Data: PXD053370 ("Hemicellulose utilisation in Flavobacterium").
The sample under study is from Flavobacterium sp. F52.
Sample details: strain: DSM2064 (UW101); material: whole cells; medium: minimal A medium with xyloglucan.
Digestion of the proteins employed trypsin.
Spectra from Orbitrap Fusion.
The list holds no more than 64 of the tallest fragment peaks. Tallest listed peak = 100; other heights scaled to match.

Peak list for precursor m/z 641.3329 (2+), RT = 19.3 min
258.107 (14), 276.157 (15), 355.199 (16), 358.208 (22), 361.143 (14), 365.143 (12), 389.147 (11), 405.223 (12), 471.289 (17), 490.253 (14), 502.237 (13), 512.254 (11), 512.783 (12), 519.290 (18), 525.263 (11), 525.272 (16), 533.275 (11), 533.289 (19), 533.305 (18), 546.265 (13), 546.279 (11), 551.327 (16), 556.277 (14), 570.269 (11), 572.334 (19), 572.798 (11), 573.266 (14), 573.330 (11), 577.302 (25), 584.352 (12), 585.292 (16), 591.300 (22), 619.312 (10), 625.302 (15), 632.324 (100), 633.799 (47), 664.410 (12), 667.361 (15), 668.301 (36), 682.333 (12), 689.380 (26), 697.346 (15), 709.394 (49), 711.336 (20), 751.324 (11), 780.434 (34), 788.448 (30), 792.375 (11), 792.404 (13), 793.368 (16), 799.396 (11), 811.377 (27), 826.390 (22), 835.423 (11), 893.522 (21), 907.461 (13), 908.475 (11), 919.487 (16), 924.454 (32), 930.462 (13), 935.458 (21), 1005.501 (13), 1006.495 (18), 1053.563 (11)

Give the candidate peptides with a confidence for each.
HTIFGHVVDEK - 98%

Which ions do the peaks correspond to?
{"276.157": "y2", "490.253": "y4", "556.277": "b5", "572.798": "y10²⁺", "632.324": "precursor-H2O²⁺", "792.404": "b7", "930.462": "y8", "1006.495": "b9"}
Further peaks fit a co-eluting peptide: SNYMVGLKEDK/2 at m/z 642.32, with b3 365.143, y6 689.380, y7 788.448, y8 919.487